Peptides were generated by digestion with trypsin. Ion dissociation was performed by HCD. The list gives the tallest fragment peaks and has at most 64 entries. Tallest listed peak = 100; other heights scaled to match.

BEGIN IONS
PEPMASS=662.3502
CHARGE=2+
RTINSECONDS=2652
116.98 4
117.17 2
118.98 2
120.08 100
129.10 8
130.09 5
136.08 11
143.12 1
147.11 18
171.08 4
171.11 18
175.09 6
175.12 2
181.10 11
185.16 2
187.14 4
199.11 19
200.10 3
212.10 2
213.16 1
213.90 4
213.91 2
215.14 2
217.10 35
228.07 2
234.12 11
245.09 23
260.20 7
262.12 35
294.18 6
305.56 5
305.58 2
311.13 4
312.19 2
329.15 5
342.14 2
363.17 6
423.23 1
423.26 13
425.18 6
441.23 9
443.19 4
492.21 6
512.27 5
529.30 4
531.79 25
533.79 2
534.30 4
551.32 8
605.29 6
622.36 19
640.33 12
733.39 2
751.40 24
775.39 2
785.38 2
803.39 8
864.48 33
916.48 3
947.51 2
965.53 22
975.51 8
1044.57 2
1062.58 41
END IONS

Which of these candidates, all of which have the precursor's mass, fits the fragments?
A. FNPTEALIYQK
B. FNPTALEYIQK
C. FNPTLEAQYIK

Which one? C, FNPTLEAQYIK. Matching the b and y ions to the spectrum gives 7 for A, 7 for B and 11 for C.

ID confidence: confident
Peak labels: {"imm F": 120.08, "y1-H2O": 129.10, "y1-NH3": 130.09, "imm Y": 136.08, "y1": 147.11, "int PT-CO": 171.11, "int PT-H2O": 181.10, "int TL-CO": 187.14, "int PT": 199.11, "int AQ": 200.10, "int NP": 212.10, "int TL": 215.14, "a2": 234.12, "b2-NH3": 245.09, "y2": 260.20, "b2": 262.12, "int PTL-H2O": 294.18, "int EAQ-H2O": 311.13, "int PTL": 312.19, "int EAQ": 329.15, "b3-NH3": 342.14, "int AQY": 363.17, "y3": 423.26, "int PTLE": 441.23, "b4-NH3": 443.19, "int EAQY": 492.21, "int PTLEA": 512.27, "y9 2+": 531.79, "y4-NH3": 534.30, "y4": 551.32, "y5": 622.36, "int PTLEAQ": 640.33, "y6-H2O": 733.39, "y6": 751.40, "y7": 864.48, "y8-H2O": 947.51, "y8": 965.53, "y9-H2O": 1044.57, "y9": 1062.58}